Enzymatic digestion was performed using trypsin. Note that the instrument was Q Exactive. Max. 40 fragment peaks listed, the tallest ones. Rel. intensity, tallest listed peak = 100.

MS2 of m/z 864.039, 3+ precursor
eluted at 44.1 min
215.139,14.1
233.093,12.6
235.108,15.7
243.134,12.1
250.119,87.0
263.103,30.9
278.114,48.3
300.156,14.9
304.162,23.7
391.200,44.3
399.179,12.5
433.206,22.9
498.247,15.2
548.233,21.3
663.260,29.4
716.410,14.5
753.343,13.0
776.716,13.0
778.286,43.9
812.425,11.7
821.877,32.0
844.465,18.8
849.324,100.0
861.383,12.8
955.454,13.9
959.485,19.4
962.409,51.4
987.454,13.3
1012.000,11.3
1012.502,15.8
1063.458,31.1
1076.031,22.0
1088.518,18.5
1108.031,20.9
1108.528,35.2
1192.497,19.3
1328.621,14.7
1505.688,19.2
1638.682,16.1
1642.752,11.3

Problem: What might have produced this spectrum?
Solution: NYIFGGHVAEYM(ox)ETLADDDEER [secure]

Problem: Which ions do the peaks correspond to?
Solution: 304.162 y2 +ER, 433.206 y3 +E, 548.233 y4 +D, 663.260 y5 +D, 778.286 y6 +D, 849.324 y7 +A, 962.409 y8 +L, 1063.458 y9 +T, 1192.497 y10 +E, 278.114 b2 +NY, 391.200 b3 +I, 959.485 b9, 1088.518 b10 +E, 1638.682 y14-CH4SO, 250.119 a2, 215.139 int TL, 300.156 int VAE, 399.179 int FGGH